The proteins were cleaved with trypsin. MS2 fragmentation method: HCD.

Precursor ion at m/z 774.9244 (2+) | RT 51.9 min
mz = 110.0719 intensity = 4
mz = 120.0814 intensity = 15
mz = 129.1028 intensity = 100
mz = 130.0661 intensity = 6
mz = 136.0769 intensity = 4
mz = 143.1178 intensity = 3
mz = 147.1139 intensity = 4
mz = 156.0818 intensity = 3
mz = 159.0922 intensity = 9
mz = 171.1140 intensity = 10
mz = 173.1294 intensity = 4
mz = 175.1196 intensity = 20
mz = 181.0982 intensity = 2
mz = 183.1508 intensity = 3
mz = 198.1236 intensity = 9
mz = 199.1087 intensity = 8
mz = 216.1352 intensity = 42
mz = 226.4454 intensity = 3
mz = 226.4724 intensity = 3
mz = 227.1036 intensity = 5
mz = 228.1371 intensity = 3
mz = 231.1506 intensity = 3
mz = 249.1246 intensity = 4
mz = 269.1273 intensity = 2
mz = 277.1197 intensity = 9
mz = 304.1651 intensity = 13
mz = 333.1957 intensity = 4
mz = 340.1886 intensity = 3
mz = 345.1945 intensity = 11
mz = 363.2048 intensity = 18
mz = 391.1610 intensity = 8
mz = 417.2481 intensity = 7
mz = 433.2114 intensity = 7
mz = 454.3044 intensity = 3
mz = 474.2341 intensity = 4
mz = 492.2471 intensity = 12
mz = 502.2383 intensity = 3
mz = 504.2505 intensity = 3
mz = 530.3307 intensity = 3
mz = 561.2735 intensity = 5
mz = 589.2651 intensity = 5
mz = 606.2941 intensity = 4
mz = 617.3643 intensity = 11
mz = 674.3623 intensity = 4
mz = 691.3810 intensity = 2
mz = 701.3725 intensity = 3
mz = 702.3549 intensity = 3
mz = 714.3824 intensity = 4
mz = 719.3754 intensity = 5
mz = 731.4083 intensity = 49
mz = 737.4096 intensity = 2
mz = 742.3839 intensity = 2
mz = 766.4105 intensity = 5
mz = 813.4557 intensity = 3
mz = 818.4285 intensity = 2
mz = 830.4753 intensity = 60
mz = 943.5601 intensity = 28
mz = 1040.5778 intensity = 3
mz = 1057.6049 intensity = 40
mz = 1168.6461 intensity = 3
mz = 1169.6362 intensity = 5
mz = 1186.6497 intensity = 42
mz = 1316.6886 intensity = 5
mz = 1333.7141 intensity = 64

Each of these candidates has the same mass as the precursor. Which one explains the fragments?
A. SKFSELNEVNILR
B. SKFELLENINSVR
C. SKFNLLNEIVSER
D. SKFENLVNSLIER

The answer is SKFENLVNSLIER, option D. Matched b and y fragment ions: 6 for A, 8 for B, 7 for C and 16 for D.

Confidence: confident, 99%
Assigned peaks: imm. F = 120.0814, y_1 = 175.1196, b_2-H2O = 198.1236, b_2-NH3 = 199.1087, b_2 = 216.1352, int. NL = 228.1371, int. FE-CO = 249.1246, int. FE = 277.1197, y_2 = 304.1651, b_3-H2O = 345.1945, b_3 = 363.2048, int. FEN = 391.1610, y_3 = 417.2481, b_4-H2O = 474.2341, b_4 = 492.2471, int. FENL = 504.2505, y_4 = 530.3307, b_5-NH3 = 589.2651, b_5 = 606.2941, y_5 = 617.3643, a_6 = 691.3810, b_6-NH3 = 702.3549, y_6-NH3 = 714.3824, b_6 = 719.3754, y_6 = 731.4083, precursor-NH3++ = 766.4105, y_7-NH3 = 813.4557, y_7 = 830.4753, y_8 = 943.5601, y_9-NH3 = 1040.5778, y_9 = 1057.6049, y_10-H2O = 1168.6461, y_10 = 1186.6497, y_11-NH3 = 1316.6886, y_11 = 1333.7141